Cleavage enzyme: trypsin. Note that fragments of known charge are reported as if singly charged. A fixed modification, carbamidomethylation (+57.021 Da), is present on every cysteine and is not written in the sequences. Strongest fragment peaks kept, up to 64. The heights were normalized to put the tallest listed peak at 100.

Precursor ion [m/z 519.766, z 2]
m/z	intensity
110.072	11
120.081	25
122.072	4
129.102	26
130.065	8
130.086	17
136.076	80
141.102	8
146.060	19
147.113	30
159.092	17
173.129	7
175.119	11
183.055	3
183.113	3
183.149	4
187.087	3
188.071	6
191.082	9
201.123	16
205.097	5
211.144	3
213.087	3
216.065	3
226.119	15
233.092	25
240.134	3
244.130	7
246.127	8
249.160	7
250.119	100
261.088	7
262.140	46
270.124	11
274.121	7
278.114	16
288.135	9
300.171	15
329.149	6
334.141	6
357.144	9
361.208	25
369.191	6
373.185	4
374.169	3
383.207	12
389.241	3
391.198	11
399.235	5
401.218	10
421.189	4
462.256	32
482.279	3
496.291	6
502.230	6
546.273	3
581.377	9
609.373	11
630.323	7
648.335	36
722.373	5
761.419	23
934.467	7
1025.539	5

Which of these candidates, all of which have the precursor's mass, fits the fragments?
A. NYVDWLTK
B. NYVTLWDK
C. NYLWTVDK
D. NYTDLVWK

Choice C, NYLWTVDK.

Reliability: 0.99
Fragment assignments:
y1-18: 129.102
y1-17: 130.086
immonium Y: 136.076
y1: 147.113
immonium W: 159.092
internal TV-28: 173.129
internal TV-18: 183.113
internal TV: 201.123
y2-18: 244.130
a2: 250.119
b2-17: 261.088
y2: 262.140
internal WT-18: 270.124
b2: 278.114
internal WT: 288.135
internal LW: 300.171
y3: 361.208
b3-18: 373.185
b3-17: 374.169
internal LWT-18: 383.207
b3: 391.198
internal LWT: 401.218
y4: 462.256
internal WTVD: 502.230
y5-18: 630.323
y5: 648.335
y6: 761.419